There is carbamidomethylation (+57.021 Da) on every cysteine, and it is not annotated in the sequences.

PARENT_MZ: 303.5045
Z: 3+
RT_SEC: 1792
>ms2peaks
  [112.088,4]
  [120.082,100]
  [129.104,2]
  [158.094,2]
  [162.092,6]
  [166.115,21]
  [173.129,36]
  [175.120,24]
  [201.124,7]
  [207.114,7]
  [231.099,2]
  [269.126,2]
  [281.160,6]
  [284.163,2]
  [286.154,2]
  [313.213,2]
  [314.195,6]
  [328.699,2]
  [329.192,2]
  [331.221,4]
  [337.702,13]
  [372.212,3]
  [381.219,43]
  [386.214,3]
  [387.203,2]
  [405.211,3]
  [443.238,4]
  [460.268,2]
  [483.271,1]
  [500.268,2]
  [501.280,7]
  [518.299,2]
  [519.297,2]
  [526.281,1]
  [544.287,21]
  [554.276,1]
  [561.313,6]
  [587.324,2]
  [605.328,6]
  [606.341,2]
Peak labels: 120.08 (F immonium), 381.22 (y6(2+)), 173.13 (SL-CO internal), 175.12 (y1), 166.12 (y2(2+)), 544.29 (y4-NH3), 337.70 (y5(2+)), 207.11 (a2), 201.12 (SL internal), 561.31 (y4), 281.16 (y4(2+)), 314.20 (y2-NH3), 331.22 (y2), 443.24 (y3-NH3), 112.09 (R-NH3 immonium), 372.21 (y6-H2O(2+)), 231.10 (TE internal), 286.15 (ER internal), 313.21 (y2-H2O), 158.09 (y1-NH3), 328.70 (y5-H2O(2+)), 329.19 (y5-NH3(2+)), 387.20 (TER internal), 460.27 (y3)
Leading candidate: FSLTERR
Reliability: 99%
Mods: none | Calculated mass: 907.4876 Da | Intensity explained: 88% | From protein: WD repeat and FYVE domain-containing protein 3 (WDFY3, Q8IZQ1) | Organism: Homo sapiens | Order not shown by the fragments: none

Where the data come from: The sample was sourced from Homo sapiens. Peptides were generated by digestion with trypsin. Fragmentation | HCD.